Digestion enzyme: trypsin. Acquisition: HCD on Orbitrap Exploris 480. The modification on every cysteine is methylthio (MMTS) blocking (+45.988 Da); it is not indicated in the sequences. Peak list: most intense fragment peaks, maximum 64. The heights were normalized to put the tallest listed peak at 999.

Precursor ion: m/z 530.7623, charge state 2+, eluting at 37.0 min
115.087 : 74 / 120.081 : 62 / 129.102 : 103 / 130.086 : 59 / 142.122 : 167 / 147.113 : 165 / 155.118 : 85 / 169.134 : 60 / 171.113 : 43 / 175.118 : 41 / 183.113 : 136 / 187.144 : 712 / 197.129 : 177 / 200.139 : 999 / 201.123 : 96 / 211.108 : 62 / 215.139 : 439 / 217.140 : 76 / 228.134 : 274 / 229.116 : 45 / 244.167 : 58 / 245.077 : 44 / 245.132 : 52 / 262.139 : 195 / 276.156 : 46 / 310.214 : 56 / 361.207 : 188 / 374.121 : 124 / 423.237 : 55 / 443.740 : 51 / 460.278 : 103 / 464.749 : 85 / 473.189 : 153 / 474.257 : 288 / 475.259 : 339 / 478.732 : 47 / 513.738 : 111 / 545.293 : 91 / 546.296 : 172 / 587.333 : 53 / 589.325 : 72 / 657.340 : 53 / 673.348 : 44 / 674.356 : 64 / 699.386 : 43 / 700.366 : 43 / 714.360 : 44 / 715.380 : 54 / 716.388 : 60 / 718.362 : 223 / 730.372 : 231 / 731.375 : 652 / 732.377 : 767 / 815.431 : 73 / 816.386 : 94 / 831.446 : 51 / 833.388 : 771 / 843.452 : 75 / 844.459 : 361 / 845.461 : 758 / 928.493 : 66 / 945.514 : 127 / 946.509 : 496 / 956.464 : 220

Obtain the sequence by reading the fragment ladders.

The precursor ion at m/z 530.7623 carries charge 2+, so its neutral mass is 1059.510 Da.

Series: y; read from: C-terminus; start: water plus a proton (19.018):
y1 147.113: +128.095 = K
y2 262.139: +115.026 = D
y3 361.207: +99.068 = V
y4 460.278: +99.071 = V
y5 589.325: +129.047 = E
y6 718.362: +129.037 = E
y7 833.388: +115.026 = D
How far from the last y ion to MH+? 227.13 = a gap, perhaps A + R, or L/I + N, or Q + V

Sequence with mass gaps: <gap 227.13>DEEVVDK.

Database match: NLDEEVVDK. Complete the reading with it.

- NL: calculated 227.127, observed 227.13
Calculated mass 1059.508 Da; observed 1059.510 Da.

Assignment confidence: very high
Peak labels:
y1+ +K 147.113
y2+ +D 262.139
y3+ +V 361.207
y4+ +V 460.278
y5+ +E 589.325
y6+ +E 718.362
y7+ +D 833.388
b2+ +NL 228.134
y1-H2O+ 129.102
y1-NH3+ 130.086
b2-NH3+ 211.108
a2+ 200.139
DEE internal 374.121
DEEV internal 473.189